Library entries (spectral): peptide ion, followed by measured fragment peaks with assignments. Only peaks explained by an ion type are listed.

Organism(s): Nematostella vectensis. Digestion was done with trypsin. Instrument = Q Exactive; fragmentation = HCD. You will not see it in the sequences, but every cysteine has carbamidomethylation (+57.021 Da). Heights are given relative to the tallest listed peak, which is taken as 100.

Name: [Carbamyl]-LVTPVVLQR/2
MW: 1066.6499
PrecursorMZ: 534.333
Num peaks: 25
74.061 6 immonium T
86.097 62 immonium L/I
129.102 47 a1
157.097 100 b1
169.134 11 PV-CO internal
175.119 14 y1
185.165 9 VL-CO internal
197.128 10 PV internal
201.123 9 VT internal
213.159 8 VL internal
228.171 6 a2
256.166 65 b2
296.197 6 PVV internal
303.175 6 y2
356.229 34 y6++
357.213 9 b3
397.745 6 y7-H2O++
406.752 11 y7++
416.261 7 y3
447.281 8 y8-H2O++
515.330 15 y4
614.398 8 y5
711.449 82 y6
812.501 28 y7
911.560 8 y8
Estimated probability: 0.85